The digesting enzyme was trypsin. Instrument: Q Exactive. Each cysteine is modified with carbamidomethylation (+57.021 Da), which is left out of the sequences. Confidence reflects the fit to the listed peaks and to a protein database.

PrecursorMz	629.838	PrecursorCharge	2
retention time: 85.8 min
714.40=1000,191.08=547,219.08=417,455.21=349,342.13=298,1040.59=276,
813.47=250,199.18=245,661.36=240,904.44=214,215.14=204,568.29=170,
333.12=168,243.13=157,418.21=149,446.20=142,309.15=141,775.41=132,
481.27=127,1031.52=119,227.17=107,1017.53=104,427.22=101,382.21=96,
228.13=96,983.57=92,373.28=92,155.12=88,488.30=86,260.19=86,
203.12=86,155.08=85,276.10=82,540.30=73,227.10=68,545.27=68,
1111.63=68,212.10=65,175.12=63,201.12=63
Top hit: M[Oxidation]AGGLVPEDLIK (firm)
Elemental formula: C55H95N13O18S | Calculated mass: 1257.6639 Da | Bond coverage: 9 of 11 | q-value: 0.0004 | Precursor neutral mass: 1257.661 Da | Order not fixed by the main ion series: P7-E8, I11-K12
Fragment ions: 155.08 b2-CH4SO | 191.08 a2 | 199.18 int(LI-CO) | 212.10 b3-CH4SO | 219.08 b2 | 227.10 int(PE) | 227.17 int(LI) | 228.13 int(GGL) | 260.19 y2 | 276.10 b3 | 333.12 b4 | 342.13 int(PED) | 373.28 y3 | 382.21 b5-CH4SO | 418.21 a5 | 446.20 b5 | 455.21 int(PEDL) | 481.27 b6-CH4SO | 488.30 y4 | 545.27 b6 | 568.29 int(PEDLI) | 714.40 y6 | 813.47 y7 | 983.57 y9 | 1040.59 y10 | 1111.63 y11